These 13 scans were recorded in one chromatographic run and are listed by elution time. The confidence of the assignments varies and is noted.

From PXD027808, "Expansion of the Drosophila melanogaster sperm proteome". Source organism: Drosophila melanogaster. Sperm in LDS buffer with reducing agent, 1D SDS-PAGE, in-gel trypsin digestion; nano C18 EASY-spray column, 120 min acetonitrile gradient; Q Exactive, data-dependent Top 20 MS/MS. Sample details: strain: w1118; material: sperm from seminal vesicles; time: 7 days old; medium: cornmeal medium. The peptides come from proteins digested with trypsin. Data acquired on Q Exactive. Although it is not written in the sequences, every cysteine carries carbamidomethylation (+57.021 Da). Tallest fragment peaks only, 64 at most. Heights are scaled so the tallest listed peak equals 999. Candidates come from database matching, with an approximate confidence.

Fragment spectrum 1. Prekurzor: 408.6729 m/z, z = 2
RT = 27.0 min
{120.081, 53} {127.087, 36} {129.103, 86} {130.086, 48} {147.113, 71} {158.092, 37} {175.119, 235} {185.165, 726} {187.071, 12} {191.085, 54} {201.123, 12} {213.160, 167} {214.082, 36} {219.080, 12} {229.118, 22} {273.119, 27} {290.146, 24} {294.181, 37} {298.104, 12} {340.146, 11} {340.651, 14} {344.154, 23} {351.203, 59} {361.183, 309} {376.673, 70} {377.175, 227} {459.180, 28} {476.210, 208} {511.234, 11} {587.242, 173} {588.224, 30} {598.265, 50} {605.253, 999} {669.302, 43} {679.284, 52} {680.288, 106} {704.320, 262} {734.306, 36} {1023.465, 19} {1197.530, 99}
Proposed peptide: M[Oxidation]ASCGFK
How sure: highly likely
Protein match: Male fertility factor kl3 (kl-3, A8Y5B7)
Peak identities:
- 147.11: y1+
- 294.18: y2+
- 351.20: y3+
- 511.23: y4+
- 598.27: y5+
- 669.30: y6+
- 219.08: b2+
- 129.10: y1-H2O+
- 130.09: y1-NH3+
- 191.09: a2+
- 376.67: parent-CH4SO++
- 120.08: immonium F

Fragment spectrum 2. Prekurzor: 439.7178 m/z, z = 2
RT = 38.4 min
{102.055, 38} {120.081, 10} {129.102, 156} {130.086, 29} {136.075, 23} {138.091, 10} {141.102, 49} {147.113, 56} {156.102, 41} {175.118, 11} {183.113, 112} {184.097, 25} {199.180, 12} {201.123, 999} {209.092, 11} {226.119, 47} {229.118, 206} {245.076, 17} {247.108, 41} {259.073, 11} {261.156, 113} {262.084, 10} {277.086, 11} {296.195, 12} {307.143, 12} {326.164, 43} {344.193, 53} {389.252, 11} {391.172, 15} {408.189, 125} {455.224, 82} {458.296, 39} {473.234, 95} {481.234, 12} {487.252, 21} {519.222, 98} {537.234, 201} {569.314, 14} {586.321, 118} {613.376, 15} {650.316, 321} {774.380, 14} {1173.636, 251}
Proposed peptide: DLIEM[Oxidation]NK
How sure: almost certain
Protein match: Male fertility factor kl3 (kl-3, A8Y5B7)
Peak identities:
- 147.11: y1+
- 261.16: y2+
- 408.19: y3+
- 537.23: y4+
- 650.32: y5+
- 229.12: b2+
- 129.10: y1-H2O+
- 130.09: y1-NH3+
- 344.19: y3-CH4SO+
- 473.23: y4-CH4SO+
- 519.22: y4-H2O+
- 586.32: y5-CH4SO+
- 201.12: a2+
- 259.07: int. EM[Oxidation]-H2O
- 262.08: int. M[Oxidation]N
- 277.09: int. EM[Oxidation]
- 102.06: immonium E

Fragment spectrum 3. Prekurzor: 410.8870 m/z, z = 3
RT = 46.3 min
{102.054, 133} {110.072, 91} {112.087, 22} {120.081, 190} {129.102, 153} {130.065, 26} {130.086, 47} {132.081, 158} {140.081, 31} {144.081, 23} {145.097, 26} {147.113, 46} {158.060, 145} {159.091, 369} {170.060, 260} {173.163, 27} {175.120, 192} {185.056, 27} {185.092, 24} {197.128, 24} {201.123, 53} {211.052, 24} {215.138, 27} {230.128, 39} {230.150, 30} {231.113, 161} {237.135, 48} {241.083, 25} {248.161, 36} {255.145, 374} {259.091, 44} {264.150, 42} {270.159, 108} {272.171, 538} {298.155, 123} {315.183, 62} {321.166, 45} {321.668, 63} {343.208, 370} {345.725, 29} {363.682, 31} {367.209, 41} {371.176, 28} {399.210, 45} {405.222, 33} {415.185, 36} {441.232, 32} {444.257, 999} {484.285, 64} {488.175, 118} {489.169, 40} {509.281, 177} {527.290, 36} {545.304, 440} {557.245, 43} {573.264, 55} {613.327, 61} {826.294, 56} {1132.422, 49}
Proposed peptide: WKEELTTAPR
How sure: almost certain
Protein match: Male fertility factor kl5 (kl-5, Q5LJN5)
Peak identities:
- 175.12: y1+
- 272.17: y2+
- 343.21: y3+
- 444.26: y4+
- 545.30: y5+
- 315.18: b2+
- 573.26: b4+
- 255.15: y2-NH3+
- 527.29: y5-H2O+
- 264.15: y5-H2O++
- 298.16: b2-NH3+
- 197.13: int. LT-H2O
- 215.14: int. LT
- 241.08: int. EE-H2O
- 259.09: int. EE
- 102.05: immonium E
- 112.09: immonium R-NH3
- 159.09: immonium W

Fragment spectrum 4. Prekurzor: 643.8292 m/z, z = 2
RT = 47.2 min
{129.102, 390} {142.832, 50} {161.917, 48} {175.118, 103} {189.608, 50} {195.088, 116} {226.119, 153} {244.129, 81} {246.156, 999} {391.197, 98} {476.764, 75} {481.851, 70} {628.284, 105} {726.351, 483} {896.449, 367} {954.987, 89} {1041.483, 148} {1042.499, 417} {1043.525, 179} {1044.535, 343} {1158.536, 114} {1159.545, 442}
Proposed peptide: KDFGLVEHDAR
How sure: almost certain
Protein match: MIP05510p (CG12973, Q9VP43)
Peak identities:
- 175.12: y1+
- 246.16: y2+
- 726.35: y6+
- 896.45: y8+
- 1043.53: y9+
- 244.13: b2+
- 391.20: b3+
- 226.12: b2-H2O+

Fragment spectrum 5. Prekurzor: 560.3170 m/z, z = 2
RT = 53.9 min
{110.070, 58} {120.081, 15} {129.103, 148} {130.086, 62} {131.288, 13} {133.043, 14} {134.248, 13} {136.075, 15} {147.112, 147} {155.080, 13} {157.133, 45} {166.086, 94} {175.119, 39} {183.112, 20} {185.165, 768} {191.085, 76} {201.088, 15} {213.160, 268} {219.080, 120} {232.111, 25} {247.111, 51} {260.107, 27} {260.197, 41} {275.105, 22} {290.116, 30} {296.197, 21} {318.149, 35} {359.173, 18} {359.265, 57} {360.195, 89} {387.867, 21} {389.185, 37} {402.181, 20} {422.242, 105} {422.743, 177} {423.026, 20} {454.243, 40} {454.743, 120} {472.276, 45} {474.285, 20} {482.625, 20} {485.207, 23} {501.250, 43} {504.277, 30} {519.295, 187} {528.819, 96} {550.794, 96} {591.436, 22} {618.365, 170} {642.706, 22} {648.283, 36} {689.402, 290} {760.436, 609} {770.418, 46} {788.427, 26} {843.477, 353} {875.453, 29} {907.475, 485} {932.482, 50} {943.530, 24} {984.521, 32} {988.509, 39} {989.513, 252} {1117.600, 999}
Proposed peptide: LVM[Oxidation]AAVCVIK
How sure: almost certain
Protein match: Dynein heavy chain at 62B (Dhc62B, Q7KVA7)
Peak identities:
- 147.11: y1+
- 260.20: y2+
- 359.27: y3+
- 519.30: y4+
- 618.37: y5+
- 689.40: y6+
- 760.44: y7+
- 907.48: y8+
- 454.24: y8++
- 213.16: b2+
- 360.20: b3+
- 129.10: y1-H2O+
- 130.09: y1-NH3+
- 843.48: y8-CH4SO+
- 422.24: y8-CH4SO++
- 989.51: y9-NH3+
- 296.20: b3-CH4SO+
- 185.17: a2+
- 191.09: int. M[Oxidation]A-CO
- 219.08: int. M[Oxidation]A
- 232.11: int. VC-CO
- 247.11: int. VM[Oxidation]
- 260.11: int. VC
- 290.12: int. M[Oxidation]AA
- 318.15: int. VM[Oxidation]A
- 359.17: int. VCV
- 389.19: int. VM[Oxidation]AA
- 402.18: int. AAVC
- 133.04: immonium C(cam)

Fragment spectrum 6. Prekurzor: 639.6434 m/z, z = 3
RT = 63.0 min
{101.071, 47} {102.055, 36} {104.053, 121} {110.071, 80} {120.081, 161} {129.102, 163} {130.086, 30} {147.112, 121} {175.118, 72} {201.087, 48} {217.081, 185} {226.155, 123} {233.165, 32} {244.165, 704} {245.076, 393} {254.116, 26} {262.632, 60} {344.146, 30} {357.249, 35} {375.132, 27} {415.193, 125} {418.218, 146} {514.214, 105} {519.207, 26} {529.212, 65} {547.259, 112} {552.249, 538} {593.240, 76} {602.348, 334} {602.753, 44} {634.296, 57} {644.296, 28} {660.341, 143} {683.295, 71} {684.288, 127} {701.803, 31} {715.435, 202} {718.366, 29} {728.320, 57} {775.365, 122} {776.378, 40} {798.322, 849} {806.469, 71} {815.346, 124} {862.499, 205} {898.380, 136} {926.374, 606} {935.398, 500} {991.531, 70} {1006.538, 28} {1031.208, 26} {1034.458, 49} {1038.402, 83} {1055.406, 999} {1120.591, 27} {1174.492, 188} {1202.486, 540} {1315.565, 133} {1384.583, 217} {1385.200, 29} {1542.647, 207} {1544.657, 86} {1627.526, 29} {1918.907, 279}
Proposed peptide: REEHMDQEFISASLPK
How sure: almost certain
Protein match: MIP05510p (CG12973, Q9VP43)
Peak identities:
- 147.11: y1+
- 244.17: y2+
- 357.25: y3+
- 602.35: y6+
- 715.44: y7+
- 862.50: y8+
- 991.53: y9+
- 415.19: b3+
- 552.25: b4+
- 683.30: b5+
- 798.32: b6+
- 926.37: b7+
- 1055.41: b8+
- 1202.49: b9+
- 1315.57: b10+
- 701.80: b11++
- 129.10: y1-H2O+
- 130.09: y1-NH3+
- 226.16: y2-H2O+
- 1038.40: b8-NH3+
- 519.21: b8-H2O++
- 593.24: b9-NH3++
- 1384.58: b11-H2O+
- 728.32: b12-H2O++
- 1542.65: b13-H2O+
- 898.38: a7+
- 1174.49: a9+
- 375.13: int. MDQ
- 101.07: immonium Q
- 102.06: immonium E
- 104.05: immonium M
- 110.07: immonium H
- 120.08: immonium F

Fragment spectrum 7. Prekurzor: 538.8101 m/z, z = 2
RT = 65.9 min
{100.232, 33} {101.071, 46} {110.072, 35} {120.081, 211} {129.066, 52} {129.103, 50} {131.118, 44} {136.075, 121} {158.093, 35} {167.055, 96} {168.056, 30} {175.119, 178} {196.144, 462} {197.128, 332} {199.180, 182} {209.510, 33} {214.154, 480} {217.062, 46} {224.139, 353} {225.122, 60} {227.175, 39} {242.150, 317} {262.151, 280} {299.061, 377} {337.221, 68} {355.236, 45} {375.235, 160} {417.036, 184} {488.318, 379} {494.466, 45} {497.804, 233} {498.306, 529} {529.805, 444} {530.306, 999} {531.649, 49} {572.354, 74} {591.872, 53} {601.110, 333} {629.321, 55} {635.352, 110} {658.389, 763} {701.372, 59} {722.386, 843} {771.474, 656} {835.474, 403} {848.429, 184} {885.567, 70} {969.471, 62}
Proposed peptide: QLISM[Oxidation]LISR
How sure: almost certain
Protein match: Dynein axonemal heavy chain 7 (Dhc36C, A0A6H2EJG3)
Peak identities:
- 175.12: y1+
- 262.15: y2+
- 375.24: y3+
- 488.32: y4+
- 635.35: y5+
- 722.39: y6+
- 835.47: y7+
- 242.15: b2+
- 355.24: b3+
- 158.09: y1-NH3+
- 658.39: y6-CH4SO+
- 771.47: y7-CH4SO+
- 224.14: b2-H2O+
- 225.12: b2-NH3+
- 337.22: b3-H2O+
- 101.07: a1+
- 214.15: a2+
- 529.81: parent-H2O++
- 199.18: int. LI-CO
- 227.18: int. LI

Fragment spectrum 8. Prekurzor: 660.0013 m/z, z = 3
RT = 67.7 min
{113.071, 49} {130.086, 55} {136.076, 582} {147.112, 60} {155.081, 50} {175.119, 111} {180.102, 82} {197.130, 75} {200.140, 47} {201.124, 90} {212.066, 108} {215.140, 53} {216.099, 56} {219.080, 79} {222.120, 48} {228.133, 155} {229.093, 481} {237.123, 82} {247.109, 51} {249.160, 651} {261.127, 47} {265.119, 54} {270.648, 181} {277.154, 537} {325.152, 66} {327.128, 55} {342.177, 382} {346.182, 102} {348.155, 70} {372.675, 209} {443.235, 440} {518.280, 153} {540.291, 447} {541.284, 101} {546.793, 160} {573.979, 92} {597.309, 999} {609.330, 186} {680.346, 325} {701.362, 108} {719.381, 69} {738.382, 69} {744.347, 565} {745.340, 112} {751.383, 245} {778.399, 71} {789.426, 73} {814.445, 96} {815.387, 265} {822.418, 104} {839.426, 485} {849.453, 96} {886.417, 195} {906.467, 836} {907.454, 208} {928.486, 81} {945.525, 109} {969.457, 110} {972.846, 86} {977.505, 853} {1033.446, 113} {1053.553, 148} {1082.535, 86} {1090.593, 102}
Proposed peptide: IYVQNTLLM[Oxidation]AAM[Oxidation]GPPGGGR
How sure: almost certain
Peak identities:
- 175.12: y1+
- 346.18: y4+
- 443.24: y5+
- 222.12: y5++
- 540.29: y6+
- 270.65: y6++
- 597.31: y7+
- 744.35: y8+
- 372.68: y8++
- 815.39: y9+
- 886.42: y10+
- 1033.45: y11+
- 277.15: b2+
- 680.35: y8-CH4SO+
- 751.38: y9-CH4SO+
- 822.42: y10-CH4SO+
- 969.46: y11-CH4SO+
- 1082.54: y12-CH4SO+
- 701.36: b6-H2O+
- 814.45: b7-H2O+
- 249.16: a2+
- 155.08: int. GP
- 197.13: int. TL-H2O
- 200.14: int. VQ-CO
- 215.14: int. TL
- 216.10: int. NT
- 219.08: int. M[Oxidation]A
- 228.13: int. VQ
- 261.13: int. LM[Oxidation]
- 136.08: immonium Y
Apparently also in the isolation window: NNLAGAEDLFVR, 2+, precursor 659.84. Ions: b2+ 229.09, b3+ 342.18, y8+ 906.47, y9+ 977.51, y10+ 1090.59

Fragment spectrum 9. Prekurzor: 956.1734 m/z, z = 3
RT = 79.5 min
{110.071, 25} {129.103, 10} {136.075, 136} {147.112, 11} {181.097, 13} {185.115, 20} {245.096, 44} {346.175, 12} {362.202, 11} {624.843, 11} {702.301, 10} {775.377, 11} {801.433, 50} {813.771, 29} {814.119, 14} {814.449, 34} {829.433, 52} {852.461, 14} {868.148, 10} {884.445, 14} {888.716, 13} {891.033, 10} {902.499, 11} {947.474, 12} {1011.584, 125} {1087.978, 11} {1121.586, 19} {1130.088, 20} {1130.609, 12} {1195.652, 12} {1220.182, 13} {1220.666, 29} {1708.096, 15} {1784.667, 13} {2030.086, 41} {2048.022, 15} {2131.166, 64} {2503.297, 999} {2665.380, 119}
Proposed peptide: LSYPM[Oxidation]QTDLVVLVENHPLPTQLSQK
How sure: highly likely
Peak identities:
- 147.11: y1+
- 362.20: y3+
- 801.43: y7+
- 1011.58: y9+
- 2131.17: y19+
- 2503.30: y22+
- 129.10: y1-H2O+
- 1121.59: y20-NH3++
- 346.18: b3-H2O+
- 2048.02: b18-H2O+
- 245.10: int. PM[Oxidation]
- 110.07: immonium H
- 136.08: immonium Y

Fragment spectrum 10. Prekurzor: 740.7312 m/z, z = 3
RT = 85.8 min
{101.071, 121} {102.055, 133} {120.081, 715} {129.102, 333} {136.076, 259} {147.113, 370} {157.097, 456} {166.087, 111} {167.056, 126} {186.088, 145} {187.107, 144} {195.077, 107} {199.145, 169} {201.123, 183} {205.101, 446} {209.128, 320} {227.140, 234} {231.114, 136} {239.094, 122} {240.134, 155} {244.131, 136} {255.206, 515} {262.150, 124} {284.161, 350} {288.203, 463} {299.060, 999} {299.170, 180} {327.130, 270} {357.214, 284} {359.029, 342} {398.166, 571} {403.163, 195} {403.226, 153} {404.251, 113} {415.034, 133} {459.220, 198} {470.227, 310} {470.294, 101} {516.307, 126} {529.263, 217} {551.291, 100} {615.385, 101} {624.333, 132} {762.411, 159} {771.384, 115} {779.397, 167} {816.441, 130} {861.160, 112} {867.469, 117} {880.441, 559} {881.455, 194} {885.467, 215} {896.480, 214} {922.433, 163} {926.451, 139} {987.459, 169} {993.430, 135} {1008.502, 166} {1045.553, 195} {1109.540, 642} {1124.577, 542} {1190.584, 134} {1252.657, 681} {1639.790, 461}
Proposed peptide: ETNALISGVLLTQTDLM[Oxidation]ASVK
How sure: highly likely
Protein match: Dynein, axonemal, heavy chain 3, isoform D (Dnah3, Q9VZ77)
Peak identities:
- 147.11: y1+
- 404.25: y4+
- 551.29: y5+
- 779.40: y7+
- 880.44: y8+
- 1008.50: y9+
- 1109.54: y10+
- 529.26: b5+
- 885.47: b9+
- 129.10: y1-H2O+
- 816.44: y8-CH4SO+
- 1045.55: y10-CH4SO+
- 327.13: b3-H2O+
- 398.17: b4-H2O+
- 624.33: b6-H2O+
- 867.47: b9-H2O+
- 102.06: a1+
- 244.13: int. SGV
- 299.17: int. NAL
- 357.21: int. ISGV
- 101.07: immonium Q

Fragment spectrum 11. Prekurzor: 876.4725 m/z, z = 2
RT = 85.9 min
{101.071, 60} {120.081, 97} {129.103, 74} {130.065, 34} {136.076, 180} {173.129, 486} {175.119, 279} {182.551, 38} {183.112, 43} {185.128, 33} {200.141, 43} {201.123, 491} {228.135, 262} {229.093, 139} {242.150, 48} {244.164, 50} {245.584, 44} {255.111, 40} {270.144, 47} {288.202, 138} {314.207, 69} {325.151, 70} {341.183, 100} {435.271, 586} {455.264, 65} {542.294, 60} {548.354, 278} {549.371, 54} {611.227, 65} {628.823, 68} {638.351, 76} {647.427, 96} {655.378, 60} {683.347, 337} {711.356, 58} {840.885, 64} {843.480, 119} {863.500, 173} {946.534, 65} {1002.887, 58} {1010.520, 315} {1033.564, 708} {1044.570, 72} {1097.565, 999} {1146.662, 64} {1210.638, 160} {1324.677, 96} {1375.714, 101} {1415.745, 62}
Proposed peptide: SIINNLSM[Oxidation]SEVIFLR
How sure: almost certain
Protein match: Dynein-1, subspecies f (Dhc98D, Q9VAV5)
Peak identities:
- 175.12: y1+
- 288.20: y2+
- 435.27: y3+
- 548.35: y4+
- 647.43: y5+
- 863.50: y7+
- 1097.57: y9+
- 1210.64: y10+
- 201.12: b2+
- 314.21: b3+
- 542.29: b5+
- 655.38: b6+
- 946.53: y8-CH4SO+
- 1033.56: y9-CH4SO+
- 711.36: y12-NH3++
- 183.11: b2-H2O+
- 638.35: b6-NH3+
- 173.13: a2+
- 200.14: int. IN-CO
- 228.14: int. IN
- 229.09: int. NN
- 455.26: int. IINN
- 120.08: immonium F

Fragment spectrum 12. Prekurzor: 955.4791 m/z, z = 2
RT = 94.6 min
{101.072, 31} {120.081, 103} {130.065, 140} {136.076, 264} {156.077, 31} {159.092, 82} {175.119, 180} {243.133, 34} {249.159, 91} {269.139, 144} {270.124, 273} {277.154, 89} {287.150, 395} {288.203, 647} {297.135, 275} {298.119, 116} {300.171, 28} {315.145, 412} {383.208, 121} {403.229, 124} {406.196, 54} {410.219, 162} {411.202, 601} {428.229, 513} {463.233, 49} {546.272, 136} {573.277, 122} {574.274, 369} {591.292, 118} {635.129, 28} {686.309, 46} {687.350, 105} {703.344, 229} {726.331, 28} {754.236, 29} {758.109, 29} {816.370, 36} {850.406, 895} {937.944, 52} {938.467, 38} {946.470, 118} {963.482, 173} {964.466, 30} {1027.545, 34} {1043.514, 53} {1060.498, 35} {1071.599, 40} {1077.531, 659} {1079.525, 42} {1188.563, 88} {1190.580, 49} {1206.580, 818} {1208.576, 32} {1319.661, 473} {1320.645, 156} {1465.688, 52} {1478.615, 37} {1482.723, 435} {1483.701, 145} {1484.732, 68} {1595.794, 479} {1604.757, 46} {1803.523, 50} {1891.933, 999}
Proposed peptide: QWLYLENIFQGDDIR
How sure: almost certain
Peak identities:
- 175.12: y1+
- 288.20: y2+
- 403.23: y3+
- 703.34: y6+
- 850.41: y7+
- 963.48: y8+
- 1077.53: y9+
- 1206.58: y10+
- 1319.66: y11+
- 1482.72: y12+
- 1595.79: y13+
- 315.15: b2+
- 428.23: b3+
- 591.29: b4+
- 686.31: y6-NH3+
- 1060.50: y9-NH3+
- 1188.56: y10-H2O+
- 1465.69: y12-NH3+
- 297.14: b2-H2O+
- 298.12: b2-NH3+
- 410.22: b3-H2O+
- 411.20: b3-NH3+
- 573.28: b4-H2O+
- 687.35: b5-NH3+
- 1043.51: b8-NH3+
- 1190.58: b9-NH3+
- 101.07: a1+
- 287.15: a2+
- 946.47: parent-H2O++
- 243.13: int. LE
- 249.16: int. LY-CO
- 277.15: int. LY
- 300.17: int. WL
- 406.20: int. YLE
- 463.23: int. WLY
- 120.08: immonium F
- 136.08: immonium Y
- 159.09: immonium W

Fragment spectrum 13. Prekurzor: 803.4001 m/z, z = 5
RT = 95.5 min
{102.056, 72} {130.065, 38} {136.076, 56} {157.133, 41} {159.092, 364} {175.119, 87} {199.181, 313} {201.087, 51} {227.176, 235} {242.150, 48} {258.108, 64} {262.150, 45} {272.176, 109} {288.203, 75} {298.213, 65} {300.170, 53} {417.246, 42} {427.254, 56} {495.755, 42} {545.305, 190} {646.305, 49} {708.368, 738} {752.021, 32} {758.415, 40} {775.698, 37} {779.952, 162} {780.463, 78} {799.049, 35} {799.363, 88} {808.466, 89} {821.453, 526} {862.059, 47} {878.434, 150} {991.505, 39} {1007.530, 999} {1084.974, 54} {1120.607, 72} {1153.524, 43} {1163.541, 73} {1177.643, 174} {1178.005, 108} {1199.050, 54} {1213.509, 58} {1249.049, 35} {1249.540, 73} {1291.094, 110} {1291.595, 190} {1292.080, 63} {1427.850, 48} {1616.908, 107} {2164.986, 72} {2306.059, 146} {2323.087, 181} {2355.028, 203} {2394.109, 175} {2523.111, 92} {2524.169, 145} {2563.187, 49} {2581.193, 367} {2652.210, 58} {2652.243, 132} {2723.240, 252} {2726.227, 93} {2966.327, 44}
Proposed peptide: ILAELDTDRIEVENCGHAESAAEGAALGIWLYQELR
How sure: about even
Alternatives: ILAELDTDRIEVENCGHAESAAEGAALGIWIYQELR, about even
I/L variants: identical fragment masses.
Peak identities (top candidate):
- 175.12: y1+
- 288.20: y2+
- 417.25: y3+
- 545.31: y4+
- 708.37: y5+
- 821.45: y6+
- 1007.53: y7+
- 1120.61: y8+
- 1177.64: y9+
- 227.18: b2+
- 298.21: b3+
- 427.25: b4+
- 799.05: b22+++
- 2524.17: b23+
- 2581.19: b24+
- 1291.09: b24++
- 2652.21: b25+
- 2723.24: b26+
- 495.76: y7-NH3++
- 2306.06: b21-H2O+
- 2563.19: b24-H2O+
- 199.18: a2+
- 201.09: int. AE
- 242.15: int. ALG
- 258.11: int. QE
- 272.18: int. IW-CO
- 300.17: int. IW
- 102.06: immonium E
- 136.08: immonium Y
- 159.09: immonium W
- 1291.60: b24++ 13C